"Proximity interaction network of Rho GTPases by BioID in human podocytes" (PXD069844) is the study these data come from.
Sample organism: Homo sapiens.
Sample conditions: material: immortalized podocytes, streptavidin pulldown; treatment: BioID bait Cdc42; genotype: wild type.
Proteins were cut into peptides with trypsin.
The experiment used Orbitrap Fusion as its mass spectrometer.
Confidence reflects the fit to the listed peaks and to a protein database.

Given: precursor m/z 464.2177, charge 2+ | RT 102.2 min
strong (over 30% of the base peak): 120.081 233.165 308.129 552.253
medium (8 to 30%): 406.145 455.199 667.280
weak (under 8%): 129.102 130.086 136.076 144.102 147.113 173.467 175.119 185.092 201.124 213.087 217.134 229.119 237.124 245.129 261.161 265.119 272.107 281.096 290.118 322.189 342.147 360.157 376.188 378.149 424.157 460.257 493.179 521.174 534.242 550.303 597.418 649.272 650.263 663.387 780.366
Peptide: FIDPFC[+58.0055]K
Reliability: 99%
Mods: carboxymethylation on C6
Calculated mass: 926.4208 Da
Backbone bonds with an ion: 6 of 6
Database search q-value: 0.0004
Source protein: Ribosomal RNA processing protein 1 homolog B (RRP1B, Q14684)
Protein's organism: Homo sapiens
Residues whose order the peaks leave open: none
What each peak is: 120.081: imm F, 129.102: y(1)-H2O, 130.086: y(1)-NH3, 147.113: y(1), 185.092: int DP-CO, 201.124: int ID-CO, 213.087: int DP, 217.134: int PF-CO, 229.119: int ID, 233.165: a(2), 245.129: int PF, 261.161: b(2), 290.118: y(2)-H2O, 308.129: y(2), 360.157: int DPF, 376.188: b(3), 406.145: int PFC[+58.0055], 455.199: y(3), 521.174: int DPFC[+58.0055], 534.242: y(4)-H2O, 552.253: y(4), 649.272: y(5)-H2O, 667.280: y(5), 780.366: y(6)